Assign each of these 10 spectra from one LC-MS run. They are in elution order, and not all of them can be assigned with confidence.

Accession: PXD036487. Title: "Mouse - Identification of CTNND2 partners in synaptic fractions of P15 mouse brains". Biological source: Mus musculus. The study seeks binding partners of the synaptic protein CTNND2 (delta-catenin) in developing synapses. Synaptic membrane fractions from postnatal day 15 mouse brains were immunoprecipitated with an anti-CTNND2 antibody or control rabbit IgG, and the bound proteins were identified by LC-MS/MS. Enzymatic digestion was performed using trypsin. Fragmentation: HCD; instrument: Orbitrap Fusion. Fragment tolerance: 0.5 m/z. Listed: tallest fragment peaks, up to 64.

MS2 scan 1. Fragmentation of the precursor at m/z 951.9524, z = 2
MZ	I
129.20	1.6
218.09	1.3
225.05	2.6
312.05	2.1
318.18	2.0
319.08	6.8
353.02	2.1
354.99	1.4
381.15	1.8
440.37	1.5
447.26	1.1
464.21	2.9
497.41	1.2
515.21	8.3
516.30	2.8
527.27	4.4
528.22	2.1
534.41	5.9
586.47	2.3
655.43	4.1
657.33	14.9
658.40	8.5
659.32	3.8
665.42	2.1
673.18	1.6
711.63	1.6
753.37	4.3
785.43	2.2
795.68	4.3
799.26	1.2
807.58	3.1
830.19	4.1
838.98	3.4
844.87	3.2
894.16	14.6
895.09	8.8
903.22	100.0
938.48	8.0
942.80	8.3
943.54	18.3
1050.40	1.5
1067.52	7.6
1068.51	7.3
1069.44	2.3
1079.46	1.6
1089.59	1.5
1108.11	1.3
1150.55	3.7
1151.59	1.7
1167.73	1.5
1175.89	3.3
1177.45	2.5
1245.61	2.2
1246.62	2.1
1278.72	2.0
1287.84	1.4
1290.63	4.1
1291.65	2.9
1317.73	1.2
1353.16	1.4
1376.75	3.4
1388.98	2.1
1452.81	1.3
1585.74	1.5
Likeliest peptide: KSHSSPSLNPDAS[+79.9663]PVTAK
Confidence in the match: 0.95
Molecular formula: C77H128N23O31P; Calculated monoisotopic mass: 1901.8884 Da; Species: Mus musculus
Peak identities: 319.08 (y3), 515.21 (y5), 516.30 (y5 isotope), 527.27 (b5), 528.22 (b5 isotope), 655.43 (y7-98), 665.42 (y6-17), 753.37 (y7), 838.98 (y17-98(2+)), 903.22 (precursor-98(2+)), 938.48 (b9), 942.80 (precursor-18(2+)), 1150.55 (b11), 1151.59 (b11 isotope), 1278.72 (y13-98), 1290.63 (b13-98), 1291.65 (b13-98 isotope), 1376.75 (y13), 1452.81 (y15-98)

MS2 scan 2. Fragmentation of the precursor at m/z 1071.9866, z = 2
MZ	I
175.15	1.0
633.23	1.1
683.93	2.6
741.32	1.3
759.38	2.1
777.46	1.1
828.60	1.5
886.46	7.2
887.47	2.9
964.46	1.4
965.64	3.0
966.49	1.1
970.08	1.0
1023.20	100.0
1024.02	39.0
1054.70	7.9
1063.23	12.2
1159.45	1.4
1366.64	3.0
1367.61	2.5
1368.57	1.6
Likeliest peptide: DTASLSTTPSES[+79.9663]PRAQATSR
Confidence in the match: 0.65
Close rivals: DTASLSTTPS[+79.9663]ESPRAQATSR [0.15]; something else [0.20]
Same sequence; the site is what is uncertain.
Species: Mus musculus
Peak identities for the first candidate: 175.15 (y1), 683.93 (y12(2+)), 759.38 (b8-18), 777.46 (b8), 886.46 (y8), 887.47 (y8 isotope), 965.64 (y19-98(2+)), 1023.20 (precursor-98(2+)), 1063.23 (precursor-18(2+)), 1159.45 (b12-98), 1366.64 (y12), 1367.61 (y12 isotope)

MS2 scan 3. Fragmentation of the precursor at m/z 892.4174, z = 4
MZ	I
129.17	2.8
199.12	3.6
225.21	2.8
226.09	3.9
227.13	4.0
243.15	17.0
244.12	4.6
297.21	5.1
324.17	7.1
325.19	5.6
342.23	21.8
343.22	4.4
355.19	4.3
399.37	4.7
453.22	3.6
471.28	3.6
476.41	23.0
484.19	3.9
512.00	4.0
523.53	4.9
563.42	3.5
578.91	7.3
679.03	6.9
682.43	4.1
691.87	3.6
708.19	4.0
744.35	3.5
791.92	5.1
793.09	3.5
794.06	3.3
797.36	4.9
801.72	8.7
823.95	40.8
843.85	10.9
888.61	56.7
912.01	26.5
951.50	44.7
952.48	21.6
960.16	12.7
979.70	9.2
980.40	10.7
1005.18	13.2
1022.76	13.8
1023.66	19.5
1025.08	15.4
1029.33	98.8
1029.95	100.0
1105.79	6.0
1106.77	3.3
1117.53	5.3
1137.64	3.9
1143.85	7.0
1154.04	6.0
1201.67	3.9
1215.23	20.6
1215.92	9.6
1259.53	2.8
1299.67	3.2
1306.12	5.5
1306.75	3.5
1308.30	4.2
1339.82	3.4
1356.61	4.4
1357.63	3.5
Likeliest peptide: AEPEKSEGAAEEQPEPAPAPEQEAAAPGPAAGGEAPK as its M+1 isotope
Confidence in the match: 0.35
Close rivals: AEPEKSEGAAEEQ[+0.9840]PEPAPAPEQEAAAPGPAAGGEAPK [0.10]; AEPEKSEGAAEEQPEPAPAPEQ[+0.9840]EAAAPGPAAGGEAPK [0.10]; something else [0.45]
Peak identities for the first candidate: 129.17 (y1-18), 226.09 (y2-18), 227.13 (y2-17), 297.21 (y3-18), 476.41 (y11(2+)), 484.19 (y5-17), 512.00 (y12(2+)), 679.03 (b13(2+)), 682.43 (y8-18), 791.92 (b15(2+)), 797.36 (y9), 823.95 (y18(2+)), 951.50 (y11), 960.16 (b19(2+)), 1022.76 (y12), 1105.79 (y24(2+)), 1201.67 (b23(2+)), 1308.30 (b26(2+))

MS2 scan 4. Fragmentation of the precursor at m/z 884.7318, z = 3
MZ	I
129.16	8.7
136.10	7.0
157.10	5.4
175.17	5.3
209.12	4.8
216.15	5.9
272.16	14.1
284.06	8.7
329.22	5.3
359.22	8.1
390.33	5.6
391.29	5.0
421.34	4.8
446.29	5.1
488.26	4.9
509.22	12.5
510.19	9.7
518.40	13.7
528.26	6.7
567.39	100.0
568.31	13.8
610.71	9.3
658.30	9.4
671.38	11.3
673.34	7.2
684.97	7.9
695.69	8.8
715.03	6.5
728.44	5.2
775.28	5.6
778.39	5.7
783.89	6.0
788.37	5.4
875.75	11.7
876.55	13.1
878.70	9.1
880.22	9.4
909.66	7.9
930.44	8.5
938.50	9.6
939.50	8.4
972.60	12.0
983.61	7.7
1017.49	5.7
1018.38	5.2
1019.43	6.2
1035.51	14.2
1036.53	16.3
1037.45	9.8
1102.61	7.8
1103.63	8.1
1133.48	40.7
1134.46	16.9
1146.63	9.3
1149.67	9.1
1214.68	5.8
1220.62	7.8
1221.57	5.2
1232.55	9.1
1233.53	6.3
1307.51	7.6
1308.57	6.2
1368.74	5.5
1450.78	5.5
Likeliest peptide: QAEDTISNASSQLSSPPTS[+79.9663]PQSSPR
Confidence in the match: 0.90
Close rivals: QAEDTISNASSQLSSPPT[+79.9663]SPQSSPR [0.10]
Same sequence; the site is what is uncertain.
Molecular formula: C104H171N32O47P; Calculated monoisotopic mass: 2651.1712 Da; Species: Mus musculus
Peak identities for the first candidate: 157.10 (y1-18), 175.17 (y1), 272.16 (y2), 329.22 (b3), 359.22 (y3), 421.34 (y8-98(2+)), 446.29 (y4), 509.22 (b10(2+)), 518.40 (y10-98(2+)), 528.26 (b5-17), 567.39 (y10(2+)), 610.71 (y11(2+)), 658.30 (b6), 671.38 (y6), 673.34 (b13(2+)), 878.70 (precursor-18(3+)), 930.44 (b9), 938.50 (y9-98), 1017.49 (b10), 1019.43 (y9-17), 1035.51 (y10-98), 1036.53 (y9), 1037.45 (y9 isotope), 1133.48 (y10), 1134.46 (y10 isotope), 1220.62 (y11), 1221.57 (y11 isotope), 1232.55 (b12), 1233.53 (b12 isotope), 1307.51 (y12), 1308.57 (y12 isotope), 1450.78 (y14-98)

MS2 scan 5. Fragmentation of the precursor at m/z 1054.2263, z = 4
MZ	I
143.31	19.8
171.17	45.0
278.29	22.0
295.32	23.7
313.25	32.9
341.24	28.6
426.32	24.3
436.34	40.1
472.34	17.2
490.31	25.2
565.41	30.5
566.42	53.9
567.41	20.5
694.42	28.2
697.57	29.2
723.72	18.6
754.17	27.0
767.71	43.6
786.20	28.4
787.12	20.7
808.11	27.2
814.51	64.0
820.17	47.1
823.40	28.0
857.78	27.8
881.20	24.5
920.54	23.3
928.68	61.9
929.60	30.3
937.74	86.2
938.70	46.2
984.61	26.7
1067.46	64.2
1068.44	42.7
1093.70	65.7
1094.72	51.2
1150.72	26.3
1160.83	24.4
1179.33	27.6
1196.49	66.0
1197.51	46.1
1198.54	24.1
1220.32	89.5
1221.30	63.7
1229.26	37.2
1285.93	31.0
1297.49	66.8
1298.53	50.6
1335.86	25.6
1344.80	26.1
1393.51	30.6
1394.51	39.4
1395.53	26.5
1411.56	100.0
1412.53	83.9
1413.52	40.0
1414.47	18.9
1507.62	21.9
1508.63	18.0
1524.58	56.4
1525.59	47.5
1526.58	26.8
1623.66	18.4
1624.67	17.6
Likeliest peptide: VASTMSGGANTMIEHGDTLPSQLGTMVINTEDEEEEGTMK as its M+3 isotope
Confidence in the match: 0.75
Close rivals: VASTMSGGAN[+0.9840]TMIEHGDTLPSQLGTMVINTEDEEEEGTMK as its M+2 isotope [0.10]; VASTMSGGANTMIEHGDTLPSQLGTMVIN[+0.9840]TEDEEEEGTMK as its M+2 isotope [0.05]
A deamidated peptide is hard to tell from a heavier isotope of the unmodified one.
Species: Mus musculus
Peak identities for the first candidate: 171.17 (b2), 278.29 (y2), 341.24 (b4-18), 436.34 (y4), 472.34 (b5-18), 490.31 (b5), 565.41 (y5), 694.42 (y6), 823.40 (y7), 881.20 (b18(2+)), 937.74 (b19(2+)), 1067.46 (y9), 1068.44 (y9 isotope), 1093.70 (b22(2+)), 1196.49 (y10), 1197.51 (y10 isotope), 1220.32 (b25-18(2+)), 1229.26 (b25(2+)), 1297.49 (y11), 1298.53 (y11 isotope), 1394.51 (y12-17), 1395.53 (y12-17 isotope), 1411.56 (y12), 1412.53 (y12 isotope), 1507.62 (y13-17), 1508.63 (y13-17 isotope), 1524.58 (y13), 1525.59 (y13 isotope), 1623.66 (y14), 1624.67 (y14 isotope)

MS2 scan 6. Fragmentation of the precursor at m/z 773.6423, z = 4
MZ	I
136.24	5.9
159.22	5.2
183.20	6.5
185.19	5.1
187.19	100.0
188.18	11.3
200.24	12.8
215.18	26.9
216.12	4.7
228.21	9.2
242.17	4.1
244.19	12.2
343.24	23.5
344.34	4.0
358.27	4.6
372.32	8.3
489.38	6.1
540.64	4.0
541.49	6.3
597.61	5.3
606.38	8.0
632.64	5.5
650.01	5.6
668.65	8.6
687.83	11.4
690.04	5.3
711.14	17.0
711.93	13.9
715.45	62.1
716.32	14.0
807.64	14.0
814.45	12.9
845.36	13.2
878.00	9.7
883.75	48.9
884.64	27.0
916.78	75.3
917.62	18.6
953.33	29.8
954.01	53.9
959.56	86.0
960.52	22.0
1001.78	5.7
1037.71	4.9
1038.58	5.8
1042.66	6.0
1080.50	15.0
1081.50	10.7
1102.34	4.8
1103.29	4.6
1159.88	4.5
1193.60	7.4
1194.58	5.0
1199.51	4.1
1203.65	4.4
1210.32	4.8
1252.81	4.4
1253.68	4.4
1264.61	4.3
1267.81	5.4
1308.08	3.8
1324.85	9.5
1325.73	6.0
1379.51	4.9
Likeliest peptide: TIQVDNTDAEGRLILADALCYAHTFNPK as its M+2 isotope
Confidence in the match: 0.98
Molecular formula: C135H213N37O44S; Calculated monoisotopic mass: 3088.5288 Da; Species: Mus musculus
Peak identities: 136.24 (immonium Y), 187.19 (a2), 215.18 (b2), 244.19 (y2), 343.24 (b3), 358.27 (y3), 372.32 (y6(2+)), 489.38 (y8(2+)), 606.38 (y5), 668.65 (y18(3+)), 814.45 (y7), 845.36 (y23(3+)), 883.75 (y24(3+)), 916.78 (y25(3+)), 959.56 (y26(3+)), 1080.50 (y9), 1081.50 (y9 isotope), 1102.34 (y20(2+)), 1159.88 (y21(2+)), 1193.60 (y10), 1194.58 (y10 isotope), 1210.32 (y22(2+)), 1264.61 (y11), 1324.85 (y24(2+))

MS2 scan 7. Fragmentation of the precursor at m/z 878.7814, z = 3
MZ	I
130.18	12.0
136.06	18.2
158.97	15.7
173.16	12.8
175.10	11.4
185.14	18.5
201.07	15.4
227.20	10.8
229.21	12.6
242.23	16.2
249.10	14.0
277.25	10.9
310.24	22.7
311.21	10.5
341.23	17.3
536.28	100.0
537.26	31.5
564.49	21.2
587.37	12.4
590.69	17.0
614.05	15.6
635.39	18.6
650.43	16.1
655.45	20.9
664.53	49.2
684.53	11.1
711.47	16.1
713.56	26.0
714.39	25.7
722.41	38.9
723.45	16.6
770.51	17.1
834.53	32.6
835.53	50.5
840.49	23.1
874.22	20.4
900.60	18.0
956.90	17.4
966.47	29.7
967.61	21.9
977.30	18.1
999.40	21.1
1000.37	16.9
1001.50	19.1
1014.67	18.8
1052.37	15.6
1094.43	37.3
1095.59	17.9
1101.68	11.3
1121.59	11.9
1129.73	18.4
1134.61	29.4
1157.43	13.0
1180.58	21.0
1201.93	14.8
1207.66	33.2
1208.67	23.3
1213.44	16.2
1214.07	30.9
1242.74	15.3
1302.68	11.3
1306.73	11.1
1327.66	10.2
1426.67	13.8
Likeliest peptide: EAPGRLSEPDQFVLQMLSVPEYK as its M+1 isotope
Confidence in the match: 0.99
Molecular formula: C118H185N29O37S; Calculated monoisotopic mass: 2632.3207 Da; Species: Mus musculus
Peak identities: 136.06 (immonium Y), 173.16 (a2), 201.07 (b2), 310.24 (y2), 536.28 (y4), 537.26 (y4 isotope), 590.69 (b11(2+)), 635.39 (y5), 655.45 (b12-18(2+)), 664.53 (b12(2+)), 711.47 (b7), 722.41 (y6), 723.45 (y6 isotope), 770.51 (b14(2+)), 834.53 (b15(2+)), 835.53 (y7), 840.49 (b8), 966.47 (y8), 967.61 (y8 isotope), 1094.43 (y9), 1095.59 (y9 isotope), 1180.58 (b11), 1207.66 (y10), 1208.67 (y10 isotope), 1306.73 (y11), 1327.66 (b12), 1426.67 (b13)

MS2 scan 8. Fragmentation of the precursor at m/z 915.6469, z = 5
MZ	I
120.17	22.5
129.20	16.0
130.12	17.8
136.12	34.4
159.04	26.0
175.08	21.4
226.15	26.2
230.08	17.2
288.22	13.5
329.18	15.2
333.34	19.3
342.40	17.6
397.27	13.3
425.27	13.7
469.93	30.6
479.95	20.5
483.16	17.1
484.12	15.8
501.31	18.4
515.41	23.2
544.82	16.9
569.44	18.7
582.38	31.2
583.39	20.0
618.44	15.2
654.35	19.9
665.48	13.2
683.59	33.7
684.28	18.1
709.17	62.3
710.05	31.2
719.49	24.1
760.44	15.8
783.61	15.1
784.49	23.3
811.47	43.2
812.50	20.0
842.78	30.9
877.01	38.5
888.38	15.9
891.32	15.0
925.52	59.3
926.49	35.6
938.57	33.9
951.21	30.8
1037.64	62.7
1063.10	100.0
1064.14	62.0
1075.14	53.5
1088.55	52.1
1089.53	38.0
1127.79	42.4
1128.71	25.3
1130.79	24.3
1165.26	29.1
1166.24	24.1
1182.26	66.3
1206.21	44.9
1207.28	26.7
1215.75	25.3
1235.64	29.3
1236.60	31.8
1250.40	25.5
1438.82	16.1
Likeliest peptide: KLSPGVTQFAYSCVQEHVVWSTPQFWEAMFYGDVQTHIR as its M+2 isotope
Confidence in the match: 0.98
Molecular formula: C211H303N53O58S2; Calculated monoisotopic mass: 4571.1831 Da; Species: Mus musculus
Peak identities: 120.17 (immonium F), 136.12 (immonium Y), 159.04 (immonium W), 175.08 (y1), 288.22 (y2), 329.18 (b3), 342.40 (b7(2+)), 425.27 (y3), 479.95 (b9(2+)), 515.41 (b10(2+)), 544.82 (y9(2+)), 582.38 (b6), 618.44 (y10(2+)), 654.35 (y5), 665.48 (b7-18), 719.49 (y12(2+)), 811.47 (b8), 812.50 (b8 isotope), 877.01 (y14(2+)), 925.52 (y8), 926.49 (y8 isotope), 938.57 (b17(2+)), 1037.64 (b19(2+)), 1063.10 (y17(2+)), 1088.55 (y9), 1089.53 (y9 isotope), 1127.79 (y28(3+)), 1130.79 (b20(2+)), 1165.26 (b21-18(2+)), 1182.26 (y29(3+)), 1215.75 (b22-18(2+)), 1235.64 (y10), 1250.40 (y20(2+))

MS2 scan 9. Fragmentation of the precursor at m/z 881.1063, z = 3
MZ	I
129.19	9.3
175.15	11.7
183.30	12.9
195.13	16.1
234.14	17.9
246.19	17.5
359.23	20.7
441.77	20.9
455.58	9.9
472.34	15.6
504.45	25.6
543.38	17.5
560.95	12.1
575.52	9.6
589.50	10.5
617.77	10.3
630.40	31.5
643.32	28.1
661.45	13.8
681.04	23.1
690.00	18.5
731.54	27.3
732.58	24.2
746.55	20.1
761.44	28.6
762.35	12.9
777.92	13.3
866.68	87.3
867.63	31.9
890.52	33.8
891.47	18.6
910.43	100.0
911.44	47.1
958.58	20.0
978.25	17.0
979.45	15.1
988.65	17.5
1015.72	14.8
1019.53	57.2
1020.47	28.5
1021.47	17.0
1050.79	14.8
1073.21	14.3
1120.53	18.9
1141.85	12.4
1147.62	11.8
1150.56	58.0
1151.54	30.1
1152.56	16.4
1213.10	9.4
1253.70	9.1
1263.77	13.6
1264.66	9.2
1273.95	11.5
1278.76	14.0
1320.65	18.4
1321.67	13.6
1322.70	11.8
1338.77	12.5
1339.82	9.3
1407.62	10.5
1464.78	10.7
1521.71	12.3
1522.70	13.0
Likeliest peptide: ADAGRGN[+0.9840]GPLPLGGSGLMEEMSALLAR
Confidence in the match: 0.90
Molecular formula: C110H185N33O38S2; Calculated monoisotopic mass: 2640.3000 Da; Species: Mus musculus
Peak identities: 175.15 (y1), 246.19 (y2), 359.23 (y3), 472.34 (y4), 504.45 (b11(2+)), 543.38 (y5), 560.95 (b12(2+)), 589.50 (b13(2+)), 617.77 (b14(2+)), 630.40 (y6), 643.32 (b7), 661.45 (b15(2+)), 681.04 (b16-18(2+)), 690.00 (b16(2+)), 746.55 (b17(2+)), 761.44 (y7), 762.35 (y7 isotope), 866.68 (y17(2+)), 890.52 (y8), 891.47 (y8 isotope), 910.43 (b10), 911.44 (b10 isotope), 1019.53 (y9), 1020.47 (y9 isotope), 1120.53 (b12), 1150.56 (y10), 1151.54 (y10 isotope), 1263.77 (y11), 1264.66 (y11 isotope), 1320.65 (y12), 1407.62 (y13), 1464.78 (y14), 1521.71 (y15), 1522.70 (y15 isotope)

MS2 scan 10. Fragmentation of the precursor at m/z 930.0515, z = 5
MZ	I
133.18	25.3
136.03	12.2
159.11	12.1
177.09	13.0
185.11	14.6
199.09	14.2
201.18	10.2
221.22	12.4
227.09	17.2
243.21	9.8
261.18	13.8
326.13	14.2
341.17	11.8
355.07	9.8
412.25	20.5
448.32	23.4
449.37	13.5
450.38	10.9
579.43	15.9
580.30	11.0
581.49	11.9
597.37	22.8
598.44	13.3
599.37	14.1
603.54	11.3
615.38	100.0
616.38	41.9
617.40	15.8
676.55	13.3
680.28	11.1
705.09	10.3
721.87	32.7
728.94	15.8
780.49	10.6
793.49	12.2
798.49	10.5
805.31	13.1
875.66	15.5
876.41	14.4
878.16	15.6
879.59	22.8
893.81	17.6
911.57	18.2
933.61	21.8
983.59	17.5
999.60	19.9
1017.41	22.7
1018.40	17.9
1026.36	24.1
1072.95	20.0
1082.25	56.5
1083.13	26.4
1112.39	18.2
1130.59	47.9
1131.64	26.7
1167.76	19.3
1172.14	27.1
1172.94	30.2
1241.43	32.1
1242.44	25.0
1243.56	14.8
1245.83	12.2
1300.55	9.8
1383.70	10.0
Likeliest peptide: EFGWRDPELPEVIQMLQHQFPSVQSNAAAYLQHLCFGDNK as its M+3 isotope
Confidence in the match: 0.75
Close rivals: something else [0.25]
Peak identities: 136.03 (immonium Y), 159.11 (immonium W), 243.21 (y2-18), 261.18 (y2), 676.55 (b5), 705.09 (y12(2+)), 721.87 (y20(3+)), 933.61 (y8), 1017.41 (b8), 1018.40 (b8 isotope), 1082.25 (y20(2+)), 1130.59 (b9), 1131.64 (b9 isotope), 1167.76 (b19(2+)), 1172.14 (y31(3+)), 1241.43 (b20(2+))